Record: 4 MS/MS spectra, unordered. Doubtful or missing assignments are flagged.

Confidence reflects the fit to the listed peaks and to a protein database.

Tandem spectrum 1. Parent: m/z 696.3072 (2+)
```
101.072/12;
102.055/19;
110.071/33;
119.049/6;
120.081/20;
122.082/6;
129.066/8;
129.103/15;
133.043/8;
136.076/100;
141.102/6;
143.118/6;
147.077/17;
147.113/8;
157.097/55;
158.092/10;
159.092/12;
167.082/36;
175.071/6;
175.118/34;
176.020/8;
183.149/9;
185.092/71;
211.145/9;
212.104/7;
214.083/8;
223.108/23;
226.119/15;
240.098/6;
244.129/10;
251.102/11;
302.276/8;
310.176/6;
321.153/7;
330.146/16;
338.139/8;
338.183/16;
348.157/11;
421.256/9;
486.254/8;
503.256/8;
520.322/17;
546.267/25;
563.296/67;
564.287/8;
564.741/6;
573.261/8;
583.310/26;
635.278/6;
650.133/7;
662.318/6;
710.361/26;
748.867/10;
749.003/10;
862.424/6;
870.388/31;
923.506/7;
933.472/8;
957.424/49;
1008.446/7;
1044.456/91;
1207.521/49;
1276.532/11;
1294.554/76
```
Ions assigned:
175.12,y1 +R
338.18,y2 +Y
563.30,y4 +PQ
710.36,y5 +F
870.39,y6 +C(cam)
957.42,y7 +S
1044.46,y8 +S
1207.52,y9 +Y
1294.55,y10 +S
185.09,b2 +PS
348.16,b3 +Y
158.09,y1-NH3
321.15,y2-NH3
546.27,y4-NH3
1276.53,y10-H2O
167.08,b2-H2O
330.15,b3-H2O
157.10,a2
147.08,internal-SS-CO
175.07,internal-SS
223.11,internal-SY-CO
226.12,internal-PQ
251.10,internal-SY
101.07,imm(Q)
120.08,imm(F)
133.04,imm(C(cam))
136.08,imm(Y)
Matches: {"PSYSSC(cam)FPQYR": 0.99}
Mods: carbamidomethylation on C6 | Explained intensity: 72% | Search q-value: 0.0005

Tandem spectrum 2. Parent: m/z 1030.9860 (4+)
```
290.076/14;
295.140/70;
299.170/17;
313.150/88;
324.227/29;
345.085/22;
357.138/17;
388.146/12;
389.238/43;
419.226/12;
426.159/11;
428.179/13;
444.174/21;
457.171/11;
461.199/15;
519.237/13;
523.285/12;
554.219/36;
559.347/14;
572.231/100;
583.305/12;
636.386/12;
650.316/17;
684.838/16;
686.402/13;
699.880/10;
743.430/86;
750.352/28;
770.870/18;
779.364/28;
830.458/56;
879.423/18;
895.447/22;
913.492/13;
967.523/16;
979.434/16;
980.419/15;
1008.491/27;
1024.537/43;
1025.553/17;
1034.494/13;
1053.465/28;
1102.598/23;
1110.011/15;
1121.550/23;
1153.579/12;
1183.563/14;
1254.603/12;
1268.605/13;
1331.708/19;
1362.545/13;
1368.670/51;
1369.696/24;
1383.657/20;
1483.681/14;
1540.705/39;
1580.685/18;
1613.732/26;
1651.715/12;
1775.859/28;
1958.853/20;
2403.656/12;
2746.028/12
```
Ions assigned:
389.24,y3 +LEK
559.35,y5 +GI
743.43,y7 +PS
830.46,y8 +S
967.52,y9 +H
1024.54,y10 +G
1153.58,y11 +E
1368.67,y14 +GGT
684.84,y14++
1483.68,y15 +D
1540.71,y16 +G
770.87,y16++
979.43,y19++ +C(cam)EQ
1183.56,y33+++
357.14,b4
444.17,b5 +S
572.23,b6 +Q
895.45,b9 +PLL
1008.49,b19++
426.16,b5-H2O
554.22,b6-H2O
879.42,b17-NH3++
295.14,internal-PSQ-H2O
313.15,internal-PSQ
324.23,internal-PLL
428.18,internal-DPSQ
523.29,internal-PSQPL
Matches: {"SGDPSQPLLPQHSSLETQLFC(cam)EQGDGGTEGHSPSGILEK via the M+1 peak": 0.60, "SGDPSQPLLPQHSSLETQLFC(cam)EQ(deam)GDGGTEGHSPSGILEK": 0.10, "SGDPSQPLLPQ(deam)HSSLETQLFC(cam)EQGDGGTEGHSPSGILEK": 0.10}

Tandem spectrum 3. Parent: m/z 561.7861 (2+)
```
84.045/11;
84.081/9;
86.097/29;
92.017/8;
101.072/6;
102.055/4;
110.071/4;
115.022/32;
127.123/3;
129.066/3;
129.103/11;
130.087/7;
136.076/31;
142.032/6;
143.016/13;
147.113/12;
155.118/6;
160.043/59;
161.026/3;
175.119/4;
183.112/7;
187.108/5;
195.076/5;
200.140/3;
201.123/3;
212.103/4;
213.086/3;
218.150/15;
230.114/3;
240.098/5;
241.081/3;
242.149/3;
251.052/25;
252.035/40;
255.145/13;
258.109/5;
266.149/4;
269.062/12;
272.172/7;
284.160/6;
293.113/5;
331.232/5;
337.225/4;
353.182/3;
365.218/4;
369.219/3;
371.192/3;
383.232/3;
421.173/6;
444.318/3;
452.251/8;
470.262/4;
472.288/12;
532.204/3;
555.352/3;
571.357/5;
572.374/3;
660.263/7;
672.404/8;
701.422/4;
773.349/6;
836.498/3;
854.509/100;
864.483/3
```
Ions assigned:
147.11,y1 +K
331.23,y3 +AL
444.32,y4 +I
258.11,b2 +(fo)-TQ
421.17,b3 +Y
129.10,y1-H2O
130.09,y1-NH3
555.35,y5-H2O
240.10,b2-H2O
241.08,b2-NH3
532.20,b4-H2O
102.06,a1
230.11,a2
84.05,imm(E-H2O)
84.08,imm(K-NH3)
86.10,imm(L/I)
101.07,imm(Q)
136.08,imm(Y)
Matches: {"(fo)-TQYEEIALK": 0.55, "(fo)-TQYEEILAK": 0.15, "T(fo)QYEEIALK": 0.05}

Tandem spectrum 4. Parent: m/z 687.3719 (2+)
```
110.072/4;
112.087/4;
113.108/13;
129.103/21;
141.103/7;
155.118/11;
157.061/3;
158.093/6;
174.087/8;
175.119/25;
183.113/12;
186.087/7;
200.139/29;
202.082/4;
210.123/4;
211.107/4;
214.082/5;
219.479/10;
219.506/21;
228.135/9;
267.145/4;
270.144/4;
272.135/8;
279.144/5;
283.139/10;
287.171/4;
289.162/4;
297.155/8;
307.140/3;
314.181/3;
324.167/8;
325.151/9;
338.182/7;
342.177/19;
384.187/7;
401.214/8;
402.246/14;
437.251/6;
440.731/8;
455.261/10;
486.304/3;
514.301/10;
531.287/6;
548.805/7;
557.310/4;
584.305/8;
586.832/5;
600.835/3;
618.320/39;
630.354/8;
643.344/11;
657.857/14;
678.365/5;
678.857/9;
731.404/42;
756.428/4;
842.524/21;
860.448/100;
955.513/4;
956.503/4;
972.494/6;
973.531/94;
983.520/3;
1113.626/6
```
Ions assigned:
175.12,y1 +R
289.16,y2 +N
402.25,y3 +L
531.29,y4 +E
973.53,y8
630.35,y10++ +TK(cam)
401.21,b3 +NTK(cam)
972.49,b8
158.09,y1-NH3
272.14,y2-NH3
955.51,y8-H2O
956.50,y8-NH3
384.19,b3-NH3
678.37,precursor-H2O++
678.86,precursor-NH3++
112.09,imm(R-NH3)
Matches: {"NTK(cam)SEIIELNR": 0.40, "(cam)-NTKSEIIELNR": 0.15}
The peaks do not settle the modification site.

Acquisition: The digestion used trypsin. Data were collected with HCD fragmentation on Q Exactive HF.